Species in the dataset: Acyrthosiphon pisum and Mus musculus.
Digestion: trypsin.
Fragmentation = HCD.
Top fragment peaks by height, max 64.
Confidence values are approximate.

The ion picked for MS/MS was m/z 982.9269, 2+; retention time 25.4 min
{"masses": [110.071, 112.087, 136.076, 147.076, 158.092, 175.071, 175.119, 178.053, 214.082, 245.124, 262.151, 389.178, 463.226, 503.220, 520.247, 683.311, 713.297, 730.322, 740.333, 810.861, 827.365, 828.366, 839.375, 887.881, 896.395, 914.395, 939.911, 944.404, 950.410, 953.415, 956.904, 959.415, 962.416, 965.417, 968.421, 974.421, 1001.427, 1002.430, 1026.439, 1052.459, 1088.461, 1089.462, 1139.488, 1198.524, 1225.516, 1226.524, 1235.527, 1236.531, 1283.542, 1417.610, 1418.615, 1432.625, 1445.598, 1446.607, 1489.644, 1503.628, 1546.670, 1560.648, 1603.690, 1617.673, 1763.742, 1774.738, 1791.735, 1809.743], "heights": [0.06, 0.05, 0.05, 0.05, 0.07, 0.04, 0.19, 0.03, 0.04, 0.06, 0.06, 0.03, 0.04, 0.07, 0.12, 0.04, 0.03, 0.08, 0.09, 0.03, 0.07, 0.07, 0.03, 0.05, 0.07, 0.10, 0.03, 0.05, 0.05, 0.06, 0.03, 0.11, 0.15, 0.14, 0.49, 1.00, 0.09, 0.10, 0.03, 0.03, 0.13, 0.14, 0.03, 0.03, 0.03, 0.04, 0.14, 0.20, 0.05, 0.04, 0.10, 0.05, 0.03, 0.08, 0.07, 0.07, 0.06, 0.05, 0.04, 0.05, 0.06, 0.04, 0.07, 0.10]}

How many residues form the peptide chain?
Length: 23 residues.

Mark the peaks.
175.119 is y1, 262.151 is y2, 463.226 is y5, 520.247 is y6, 683.311 is y7, 740.333 is y8, 827.365 is y9, 914.395 is y10, 1001.427 is y11, 1088.461 is y12, 1235.527 is y13, 175.071 is b2, 730.322 is b10, 1225.516 is b15, 1445.598 is b17, 158.092 is y1-NH3, 245.124 is y2-NH3, 389.178 is y4-NH3, 503.220 is y6-NH3, 214.082 is b3-H2O, 713.297 is b10-NH3, 147.076 is a2, 1417.610 is a17, 112.087 is imm(R-NH3), 136.076 is imm(Y), 828.366 is y9 isotope, 1002.430 is y11 isotope, 1089.462 is y12 isotope, 1226.524 is b15 isotope, 1236.531 is y13 isotope

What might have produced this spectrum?
SSGGGGGGGRFSSSSGYGGGSSR (prob. 99%)

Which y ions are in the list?
y1, y2, y5, y6, y7, y8, y9, y10, y11, y12 and y13.

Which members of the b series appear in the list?
b2, b10, b15 and b17.

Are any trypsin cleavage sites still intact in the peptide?
n = 1; after R10.